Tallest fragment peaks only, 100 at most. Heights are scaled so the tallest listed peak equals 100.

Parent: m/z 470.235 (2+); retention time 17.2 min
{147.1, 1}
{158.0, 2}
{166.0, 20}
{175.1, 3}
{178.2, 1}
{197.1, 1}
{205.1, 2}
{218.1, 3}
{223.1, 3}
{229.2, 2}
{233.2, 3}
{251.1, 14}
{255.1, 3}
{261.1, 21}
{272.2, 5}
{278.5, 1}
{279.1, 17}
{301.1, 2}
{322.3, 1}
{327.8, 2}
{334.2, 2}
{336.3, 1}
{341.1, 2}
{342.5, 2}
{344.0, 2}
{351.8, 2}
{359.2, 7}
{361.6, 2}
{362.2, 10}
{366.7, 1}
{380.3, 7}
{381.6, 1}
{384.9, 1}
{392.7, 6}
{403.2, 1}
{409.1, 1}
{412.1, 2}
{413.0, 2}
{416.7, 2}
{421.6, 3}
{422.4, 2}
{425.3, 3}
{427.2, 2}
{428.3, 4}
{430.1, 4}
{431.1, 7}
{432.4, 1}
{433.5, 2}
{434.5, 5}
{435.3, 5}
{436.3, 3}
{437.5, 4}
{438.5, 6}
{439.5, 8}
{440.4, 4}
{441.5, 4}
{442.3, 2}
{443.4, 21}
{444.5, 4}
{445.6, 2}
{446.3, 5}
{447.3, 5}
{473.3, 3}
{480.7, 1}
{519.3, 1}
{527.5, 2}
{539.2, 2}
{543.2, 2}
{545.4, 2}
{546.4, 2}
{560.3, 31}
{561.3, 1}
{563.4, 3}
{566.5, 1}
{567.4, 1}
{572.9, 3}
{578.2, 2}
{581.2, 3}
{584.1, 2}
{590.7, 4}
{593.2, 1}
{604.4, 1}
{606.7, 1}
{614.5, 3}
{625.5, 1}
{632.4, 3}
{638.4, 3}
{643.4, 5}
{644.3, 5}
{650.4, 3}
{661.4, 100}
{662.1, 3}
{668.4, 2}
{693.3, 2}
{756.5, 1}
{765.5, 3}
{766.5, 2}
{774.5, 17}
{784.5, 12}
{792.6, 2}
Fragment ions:
175.1: y1
272.2: y2
359.2: y3
473.3: y4
560.3: y5
661.4: y6
774.5: y7
166.0: b1
279.1: b2
380.3: b3
581.2: b5
765.5: b7
255.1: y2-NH3
643.4: y6-H2O
261.1: b2-H2O
362.2: b3-H2O
563.4: b5-H2O
251.1: a2
561.3: y5 M+1
Best hit: (+27.99)-HLTSNSPR
Conf.: fairly high
Modifications: formylation on the N-terminus | Molecular formula: C38H62N14O14 | Monoisotopic mass: 938.4570 Da | Intensity explained: 54% | Bond coverage: 7 of 7 | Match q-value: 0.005 | Precursor neutral mass: 938.455 Da | Residues whose order the peaks leave open: none

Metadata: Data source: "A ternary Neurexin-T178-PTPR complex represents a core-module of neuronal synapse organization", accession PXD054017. Species in the dataset: Mus musculus and Rattus norvegicus. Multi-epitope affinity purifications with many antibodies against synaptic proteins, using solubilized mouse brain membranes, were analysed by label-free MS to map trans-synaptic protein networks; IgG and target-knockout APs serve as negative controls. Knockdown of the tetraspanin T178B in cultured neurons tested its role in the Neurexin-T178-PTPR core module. Protein digestion was performed with trypsin. Low-resolution MS/MS; allow 0.5 m/z on fragment masses.